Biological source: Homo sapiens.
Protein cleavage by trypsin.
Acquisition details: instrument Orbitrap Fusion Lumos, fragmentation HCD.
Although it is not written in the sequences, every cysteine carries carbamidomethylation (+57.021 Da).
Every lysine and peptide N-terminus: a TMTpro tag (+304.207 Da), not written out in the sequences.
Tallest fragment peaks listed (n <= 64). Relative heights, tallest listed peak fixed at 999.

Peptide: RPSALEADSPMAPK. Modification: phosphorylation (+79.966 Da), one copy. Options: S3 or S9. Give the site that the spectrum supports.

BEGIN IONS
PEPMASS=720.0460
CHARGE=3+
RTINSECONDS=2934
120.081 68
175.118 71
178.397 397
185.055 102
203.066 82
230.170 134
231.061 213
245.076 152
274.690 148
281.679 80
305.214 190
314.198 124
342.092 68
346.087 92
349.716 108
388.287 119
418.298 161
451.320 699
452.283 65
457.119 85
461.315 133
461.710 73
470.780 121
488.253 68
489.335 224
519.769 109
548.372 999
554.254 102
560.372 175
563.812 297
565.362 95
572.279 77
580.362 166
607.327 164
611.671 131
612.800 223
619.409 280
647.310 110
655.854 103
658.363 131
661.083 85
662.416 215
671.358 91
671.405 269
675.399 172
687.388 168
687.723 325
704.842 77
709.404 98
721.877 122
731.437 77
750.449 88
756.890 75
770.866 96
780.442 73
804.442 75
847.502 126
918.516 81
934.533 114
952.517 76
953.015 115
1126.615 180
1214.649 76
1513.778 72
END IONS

Modification site S3, peptide RPS[Phospho]ALEADSPMAPK. The modification must be on S3, not on S9, to fit b6^2+ at 519.769, b8^2+ at 612.800 and y6 at 934.533.

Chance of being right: 99%
Assignments:
548.37  y2
451.32  y1
687.72  precursor-98^3+ isotope
563.81  b8-98^2+
619.41  y3
612.80  b8^2+
305.21  cleaved tag
1126.62  b8-98
687.39  precursor-98^3+
607.33  b9-98^2+
274.69  y2^2+
461.32  b1
847.50  y5
314.20  b3-98^2+
470.78  b6-98^2+
934.53  y6
647.31  b9-18^2+
519.77  b6^2+
349.72  b4-98^2+
655.85  b10-98^2+
185.06  internal-DS-18
750.45  y4
203.07  internal-DS
704.84  b10^2+
756.89  b12-98^2+